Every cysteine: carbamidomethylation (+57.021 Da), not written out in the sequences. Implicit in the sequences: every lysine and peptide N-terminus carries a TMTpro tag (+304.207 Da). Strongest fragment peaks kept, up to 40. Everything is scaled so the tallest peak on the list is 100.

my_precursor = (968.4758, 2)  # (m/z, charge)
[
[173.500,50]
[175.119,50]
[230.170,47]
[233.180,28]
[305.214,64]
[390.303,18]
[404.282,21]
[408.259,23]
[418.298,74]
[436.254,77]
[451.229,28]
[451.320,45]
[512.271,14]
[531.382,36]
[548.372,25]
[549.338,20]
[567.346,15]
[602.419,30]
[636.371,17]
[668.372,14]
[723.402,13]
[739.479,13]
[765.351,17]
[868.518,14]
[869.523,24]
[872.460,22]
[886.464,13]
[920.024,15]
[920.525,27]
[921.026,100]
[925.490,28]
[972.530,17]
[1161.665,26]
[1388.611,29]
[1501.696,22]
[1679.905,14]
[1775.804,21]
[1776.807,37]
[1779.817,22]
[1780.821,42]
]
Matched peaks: [(175.12, "y(1) +R"), (451.23, "y(3) +FE"), (765.35, "y(6) +NAE"), (436.25, "b(1) +M"), (549.34, "b(2) +I"), (636.37, "b(3) +S"), (723.40, "b(4) +S"), (886.46, "b(5) +Y"), (408.26, "a(1)"), (305.21, "intact tag")]
Likeliest peptide: MISSYVGENAEFER
How sure: 0.99
Runners-up: none
Explained intensity: 27%
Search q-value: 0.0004
Source protein: Succinyl-CoA:3-ketoacid coenzyme A transferase 1, mitochondrial (Oxct1, B2GV06)
Organism: Rattus norvegicus
Neutral mass: 1934.937 Da

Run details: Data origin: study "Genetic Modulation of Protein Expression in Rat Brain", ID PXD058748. The sample was obtained from Rattus norvegicus. Recorded for this sample: material: whole brain. The proteins underwent trypsin digestion. Run on Orbitrap Fusion, fragmented with HCD.